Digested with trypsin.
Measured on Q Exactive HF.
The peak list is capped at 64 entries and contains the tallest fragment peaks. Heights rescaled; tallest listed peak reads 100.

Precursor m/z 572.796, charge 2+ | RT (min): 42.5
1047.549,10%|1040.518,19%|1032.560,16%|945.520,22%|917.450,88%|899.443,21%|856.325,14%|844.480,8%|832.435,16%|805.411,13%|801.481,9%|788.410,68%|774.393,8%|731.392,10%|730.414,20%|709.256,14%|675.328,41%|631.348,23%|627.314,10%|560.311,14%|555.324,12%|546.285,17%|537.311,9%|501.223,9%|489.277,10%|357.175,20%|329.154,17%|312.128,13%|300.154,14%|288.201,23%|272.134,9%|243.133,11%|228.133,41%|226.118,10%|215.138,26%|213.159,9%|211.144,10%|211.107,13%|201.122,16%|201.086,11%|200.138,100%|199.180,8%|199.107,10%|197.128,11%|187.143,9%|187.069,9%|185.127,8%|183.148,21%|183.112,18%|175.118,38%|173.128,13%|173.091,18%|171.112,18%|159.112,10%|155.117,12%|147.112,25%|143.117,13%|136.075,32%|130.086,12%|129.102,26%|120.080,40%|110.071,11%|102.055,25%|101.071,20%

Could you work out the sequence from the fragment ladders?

The precursor ion at m/z 572.796 carries charge 2+, so its neutral mass is 1143.577 Da.

Start at 19.018 (water plus a proton) and follow the y series from the C-terminus:
y1 175.118: +156.100 = R
y2 288.201: +113.083 = L/I
y4 546.285: +258.084 = tentatively E + E
y5 675.328: +129.043 = E
y6 788.410: +113.082 = L/I
y7 917.450: +129.040 = E
Subtract the last y ion from the whole peptide (MH+): 227.13 = a mass that would fit A + R, or L/I + N, or Q + V

From the N-terminus, the b series, with one proton (1.007) as its origin:
b2 228.133: +227.126 = a mass that would fit A + R, or L/I + N, or Q + V
b3 357.175: +129.042 = E

That gives [gap 227.126]ELE[gap 258.084]LR; these steps do not settle the rest. I and L are not distinguished.

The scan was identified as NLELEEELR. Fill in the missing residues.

The gap of 227.126 is NL, calculated 227.127.
The gap of 258.084 is EE, calculated 258.085.
Peptide mass: 1143.577 Da (calculated).

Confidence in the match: 99%
Labelled peaks: {"102.055": "immonium E", "175.118": "y_1+", "200.138": "a_2+", "211.107": "b_2-NH3+", "228.133": "b_2+", "288.201": "y_2+", "357.175": "b_3+", "546.285": "y_4+", "675.328": "y_5+", "788.410": "y_6+", "899.443": "y_7-H2O+", "917.450": "y_7+"}